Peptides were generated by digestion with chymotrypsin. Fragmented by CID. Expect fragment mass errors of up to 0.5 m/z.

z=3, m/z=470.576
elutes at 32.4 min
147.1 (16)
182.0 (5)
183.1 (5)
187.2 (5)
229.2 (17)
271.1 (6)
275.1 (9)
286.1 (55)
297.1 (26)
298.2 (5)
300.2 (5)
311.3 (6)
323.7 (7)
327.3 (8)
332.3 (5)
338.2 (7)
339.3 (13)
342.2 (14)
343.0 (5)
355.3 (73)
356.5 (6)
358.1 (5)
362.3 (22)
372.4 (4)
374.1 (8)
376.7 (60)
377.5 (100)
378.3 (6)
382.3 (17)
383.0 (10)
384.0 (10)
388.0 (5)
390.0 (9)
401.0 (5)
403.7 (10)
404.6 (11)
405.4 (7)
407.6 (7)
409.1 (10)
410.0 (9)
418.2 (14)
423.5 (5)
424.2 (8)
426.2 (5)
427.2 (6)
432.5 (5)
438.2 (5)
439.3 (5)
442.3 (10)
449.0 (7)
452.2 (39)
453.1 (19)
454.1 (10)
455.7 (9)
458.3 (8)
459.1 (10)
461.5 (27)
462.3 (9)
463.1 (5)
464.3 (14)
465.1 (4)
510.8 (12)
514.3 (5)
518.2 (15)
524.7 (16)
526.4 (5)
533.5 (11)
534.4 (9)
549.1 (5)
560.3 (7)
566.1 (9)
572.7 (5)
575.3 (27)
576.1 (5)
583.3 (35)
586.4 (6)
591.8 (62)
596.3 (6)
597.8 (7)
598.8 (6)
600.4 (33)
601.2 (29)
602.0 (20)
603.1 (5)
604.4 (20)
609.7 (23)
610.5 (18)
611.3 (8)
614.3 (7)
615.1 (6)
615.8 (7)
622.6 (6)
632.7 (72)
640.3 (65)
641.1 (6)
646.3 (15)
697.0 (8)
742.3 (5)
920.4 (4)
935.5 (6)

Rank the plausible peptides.
KFEGIAC[Carbamidomethyl]EISKQ
Match confidence: near certain, 99%
Runners-up: -

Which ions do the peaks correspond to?
y1 (147.1), y2 (275.1), y3 (362.3), y5 (604.4), y6++ (383.0), y7++ (418.2), b5 (575.3), b6 (646.3), b7++ (403.7), b8 (935.5), b9++ (524.7), b11++ (632.7), a3 (377.5)

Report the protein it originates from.
Complement component C9 (C9, P02748), residues 533 to 544.

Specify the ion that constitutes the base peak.
The peak at m/z 377.5 is assigned to a3, which represents the first 3 residues (KFE), charge 1+, minus CO.

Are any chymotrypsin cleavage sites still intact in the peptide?
1: after F2.

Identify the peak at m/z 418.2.
Ion: y7++. m/z: 418.2. Corresponds to the last 7 residues (ACEISKQ), charge 2+.